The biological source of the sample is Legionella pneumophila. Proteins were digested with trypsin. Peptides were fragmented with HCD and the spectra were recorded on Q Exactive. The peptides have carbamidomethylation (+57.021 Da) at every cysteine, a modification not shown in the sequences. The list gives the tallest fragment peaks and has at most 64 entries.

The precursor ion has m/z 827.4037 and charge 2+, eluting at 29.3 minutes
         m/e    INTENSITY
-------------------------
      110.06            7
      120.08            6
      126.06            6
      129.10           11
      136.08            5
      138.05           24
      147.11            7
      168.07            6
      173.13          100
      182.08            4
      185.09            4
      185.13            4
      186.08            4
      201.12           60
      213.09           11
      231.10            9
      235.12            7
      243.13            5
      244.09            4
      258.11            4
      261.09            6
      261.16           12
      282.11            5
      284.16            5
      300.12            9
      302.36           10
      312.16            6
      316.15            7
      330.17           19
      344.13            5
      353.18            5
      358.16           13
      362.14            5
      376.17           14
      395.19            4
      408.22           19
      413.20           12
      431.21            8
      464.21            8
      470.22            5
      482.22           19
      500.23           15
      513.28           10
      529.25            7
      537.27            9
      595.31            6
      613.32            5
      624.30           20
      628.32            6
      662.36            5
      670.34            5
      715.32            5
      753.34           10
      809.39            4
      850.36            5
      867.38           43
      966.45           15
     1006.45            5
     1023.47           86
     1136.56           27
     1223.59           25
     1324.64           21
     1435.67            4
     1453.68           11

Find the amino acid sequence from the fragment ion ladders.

The precursor ion at m/z 827.4037 carries charge 2+, so its neutral mass is 1652.793 Da.

Reading from the C-terminal end, the y series starts at water plus a proton (19.018):
y1 147.11: +128.09 = K
y2 261.16: +114.05 = N
y3 408.22: +147.06 = F
y4 537.27: +129.05 = E
y5 624.30: +87.03 = S
y6 753.34: +129.04 = E
y7 867.38: +114.04 = N
y8 966.45: +99.07 = V
y9 1023.47: +57.02 = G
y10 1136.56: +113.09 = L/I
y11 1223.59: +87.03 = S
y12 1324.64: +101.05 = T
y13 1453.68: +129.04 = E
From the final y ion to the full peptide (MH+): 200.12 = perhaps L/I + S, or T + V (order unknown)

b ions, from the N-terminus, starting at a proton (1.007):
b2 201.12: +200.11 = perhaps L/I + S, or T + V (order unknown)
b3 330.17: +129.05 = E
b4 431.21: +101.04 = T

Result: [200.11 Da]ETSLGVNESEFNK, incomplete where a mass is shown. I and L are not distinguished.

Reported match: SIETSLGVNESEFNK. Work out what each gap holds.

The gap of 200.11 is SI, calculated 200.116.
Calculated mass 1652.789 Da; observed 1652.793 Da.

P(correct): 99%
Labelled peaks: a2 (173.13), y9 (1023.47), b2 (201.12), y7 (867.38), y10 (1136.56), y11 (1223.59), y12 (1324.64), y5 (624.30), y3 (408.22), b3 (330.17), b5-H2O (500.23), y8 (966.45), y2 (261.16), b4-H2O (413.20), y1-H2O (129.10), ET-H2O internal (213.09), y13 (1453.68), y6 (753.34), ET internal (231.10), y4 (537.27), b4 (431.21), y1 (147.11), immonium F (120.08), b3-H2O (312.16), y7-NH3 (850.36), b6-H2O (613.32), IE internal (243.13), b7-H2O (670.34), y9-NH3 (1006.45), NE internal (244.09), y13-H2O (1435.67)